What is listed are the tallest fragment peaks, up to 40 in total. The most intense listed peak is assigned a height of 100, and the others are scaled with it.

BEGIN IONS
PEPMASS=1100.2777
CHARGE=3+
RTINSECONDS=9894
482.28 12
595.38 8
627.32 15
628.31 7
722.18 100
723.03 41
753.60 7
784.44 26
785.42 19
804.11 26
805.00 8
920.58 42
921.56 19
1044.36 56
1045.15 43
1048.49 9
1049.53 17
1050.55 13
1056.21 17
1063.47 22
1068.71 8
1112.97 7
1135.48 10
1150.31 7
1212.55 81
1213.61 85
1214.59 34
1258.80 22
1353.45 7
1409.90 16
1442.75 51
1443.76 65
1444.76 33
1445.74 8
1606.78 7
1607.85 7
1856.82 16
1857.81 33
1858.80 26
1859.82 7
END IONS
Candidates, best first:
1. [+229.1629]-TVAPWPPAYPPVTSYPPLSQPDLLPIPR	90%
PTMs: a TMT 6/10/11-plex tag on the N-terminus; Formula: C156[13C]4H241N34[15N]O40; Calculated mass: 3297.8005 Da; Backbone bonds with an ion: 11 of 27; Protein's organism: Homo sapiens; Cleavage: one end was not made by the enzyme; Order not fixed by the main ion series: T1-W5, P6-A8, P10-V12, S14-Y15, P16-L18, P21-L23, P25-R28
Marked peaks: 1212.55 [b9] | 1044.36 [y19²⁺] | 1442.75 [y13] | 920.58 [y8] | 784.44 [b5] | 921.56 [y8 M+1] | 1049.53 [b8] | 1856.82 [b15] | 1050.55 [b8 M+1] | 482.28 [y4] | 1135.48 [y10] | 1048.49 [y9] | 595.38 [y5] | 1606.78 [b13] | 753.60 [b12²⁺] | 1607.85 [b13 M+1]

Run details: The sample was prepared from Homo sapiens. Recorded for this sample: strain: OCI-AML3; material: cells. Proteins were digested with trypsin. The technique used to fragment the peptides was CID. Fragment masses are of low resolution, good to about 0.5 m/z.